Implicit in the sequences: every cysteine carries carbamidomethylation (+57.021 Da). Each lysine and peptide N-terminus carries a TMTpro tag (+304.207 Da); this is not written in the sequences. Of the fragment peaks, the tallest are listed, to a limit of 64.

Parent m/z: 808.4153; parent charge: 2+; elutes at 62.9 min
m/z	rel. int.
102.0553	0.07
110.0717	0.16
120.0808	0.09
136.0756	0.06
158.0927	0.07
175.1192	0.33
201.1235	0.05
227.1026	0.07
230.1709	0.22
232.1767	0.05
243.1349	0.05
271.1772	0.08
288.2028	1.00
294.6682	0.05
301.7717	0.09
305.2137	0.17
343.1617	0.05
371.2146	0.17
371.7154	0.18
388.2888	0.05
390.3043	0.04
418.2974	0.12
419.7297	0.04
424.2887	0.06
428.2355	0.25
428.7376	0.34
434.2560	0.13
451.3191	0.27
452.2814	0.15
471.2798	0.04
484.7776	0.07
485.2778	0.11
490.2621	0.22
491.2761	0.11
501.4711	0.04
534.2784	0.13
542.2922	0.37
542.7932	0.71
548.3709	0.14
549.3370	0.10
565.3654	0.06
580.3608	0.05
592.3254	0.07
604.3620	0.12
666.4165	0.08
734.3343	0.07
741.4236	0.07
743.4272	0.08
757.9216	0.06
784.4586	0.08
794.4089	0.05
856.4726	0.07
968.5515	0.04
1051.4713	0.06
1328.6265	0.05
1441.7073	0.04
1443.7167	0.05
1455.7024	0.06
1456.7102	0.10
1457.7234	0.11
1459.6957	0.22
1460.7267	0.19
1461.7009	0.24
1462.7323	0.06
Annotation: [(175.1192, "y1+ +R"), (288.2028, "y2+ +L"), (490.2621, "y4+ +SD"), (734.3343, "y6+ +ED"), (1051.4713, "y9+ +TSE"), (452.2814, "b1+ +F"), (565.3654, "b2+ +L"), (666.4165, "b3+ +T"), (1328.6265, "b9+"), (1441.7073, "b10+ +L"), (158.0927, "y1-NH3+"), (271.1772, "y2-NH3+"), (424.2887, "a1+"), (102.0553, "Imm-E"), (120.0808, "Imm-F"), (305.2137, "tag ion")]
ID: FLTSEEDSDLR (good)
Mods: only the fixed ones | Calculated monoisotopic mass: 1614.8062 Da | Intensity explained: 30% | Bond coverage: 7 of 10 | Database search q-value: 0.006 | Order not shown by the fragments: S4-E5, E6-D7, S8-D9

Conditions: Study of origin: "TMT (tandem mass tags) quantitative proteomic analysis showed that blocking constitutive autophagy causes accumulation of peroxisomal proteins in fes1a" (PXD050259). Derived from Arabidopsis thaliana. The study asks how autophagy contributes to acquired thermotolerance in Arabidopsis lacking the HSP70 co-chaperone FES1a. atg7 and atg7 fes1a seedlings were heat-acclimated, exposed to lethal heat stress and allowed to recover for 24 h, with unstressed seedlings as controls, in three biological replicates. Proteomes were compared by TMT quantitative proteomics. The enzyme used for digestion was trypsin. Peptides were fragmented with HCD and the spectra were recorded on Q Exactive HF.